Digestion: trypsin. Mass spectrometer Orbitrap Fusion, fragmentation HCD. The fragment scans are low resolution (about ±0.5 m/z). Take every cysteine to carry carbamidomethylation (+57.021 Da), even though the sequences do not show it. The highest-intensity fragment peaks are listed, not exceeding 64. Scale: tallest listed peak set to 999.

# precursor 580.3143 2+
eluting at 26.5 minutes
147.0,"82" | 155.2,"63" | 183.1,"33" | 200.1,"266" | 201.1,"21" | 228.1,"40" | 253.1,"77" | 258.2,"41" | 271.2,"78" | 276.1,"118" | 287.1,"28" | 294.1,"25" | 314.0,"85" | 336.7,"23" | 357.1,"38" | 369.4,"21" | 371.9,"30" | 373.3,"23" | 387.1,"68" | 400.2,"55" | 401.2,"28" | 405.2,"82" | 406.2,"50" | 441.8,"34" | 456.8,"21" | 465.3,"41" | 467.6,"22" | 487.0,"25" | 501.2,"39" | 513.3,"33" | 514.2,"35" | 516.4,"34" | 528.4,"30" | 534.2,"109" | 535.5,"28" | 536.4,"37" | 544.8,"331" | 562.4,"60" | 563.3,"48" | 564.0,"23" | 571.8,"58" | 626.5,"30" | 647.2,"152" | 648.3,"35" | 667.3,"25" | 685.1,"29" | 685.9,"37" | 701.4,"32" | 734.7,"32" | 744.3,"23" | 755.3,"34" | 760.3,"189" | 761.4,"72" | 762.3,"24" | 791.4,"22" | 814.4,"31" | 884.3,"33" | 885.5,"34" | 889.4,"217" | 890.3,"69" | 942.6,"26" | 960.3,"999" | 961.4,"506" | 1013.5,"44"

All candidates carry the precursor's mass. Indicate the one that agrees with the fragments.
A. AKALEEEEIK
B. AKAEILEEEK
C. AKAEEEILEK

B = AKAEILEEEK.

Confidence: confident, 99%
Ion assignments: y8 960.3, y8 isotope 961.4, y9(2+) 544.8, b2 200.1, y7 889.4, y6 760.3, y5 647.2, y2 276.1, y4 534.2, y1 147.0, y3 405.2, b3 271.2, b3-H2O 253.1, y6 isotope 761.4, y7 isotope 890.3, y3-H2O 387.1, b4 400.2, b9 1013.5, y5 isotope 648.3, b7 755.3, b5 513.3, b8 884.3, b2-NH3 183.1